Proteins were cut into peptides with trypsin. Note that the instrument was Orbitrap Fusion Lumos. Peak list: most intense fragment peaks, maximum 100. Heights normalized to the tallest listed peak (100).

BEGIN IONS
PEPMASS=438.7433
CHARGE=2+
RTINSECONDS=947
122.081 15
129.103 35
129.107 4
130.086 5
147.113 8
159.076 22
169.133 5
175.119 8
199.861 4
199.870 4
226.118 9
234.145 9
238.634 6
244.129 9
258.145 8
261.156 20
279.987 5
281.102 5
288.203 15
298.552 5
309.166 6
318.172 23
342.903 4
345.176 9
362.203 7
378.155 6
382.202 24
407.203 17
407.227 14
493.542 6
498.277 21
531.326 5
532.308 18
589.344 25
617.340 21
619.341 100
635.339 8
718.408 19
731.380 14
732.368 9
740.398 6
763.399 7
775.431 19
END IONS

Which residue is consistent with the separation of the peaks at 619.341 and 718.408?
That is a gap of 99.067, so it matches valine (V) (residue mass 99.068).

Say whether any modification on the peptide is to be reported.
None.

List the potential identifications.
TGVSGLQSK
Certainty: high, 99%

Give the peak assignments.
619.34  y6
129.10  y1-H2O
159.08  b2
718.41  y7
775.43  y8
532.31  y5
244.13  int(GVS)
345.18  b4
226.12  int(GVS-H2O)
234.15  y2
258.15  b3
147.11  y1
362.20  y3
130.09  y1-NH3

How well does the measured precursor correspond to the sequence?
Since the calculated m/z is 438.7429, the error works out to +0.9 ppm.

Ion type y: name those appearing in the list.
y1, y2, y3, y5, y6, y7 and y8.

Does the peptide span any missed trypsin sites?
No, none.

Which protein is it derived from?
Alpha adaptin (SS50377_16114, V6LTJ7), residues 299 to 307.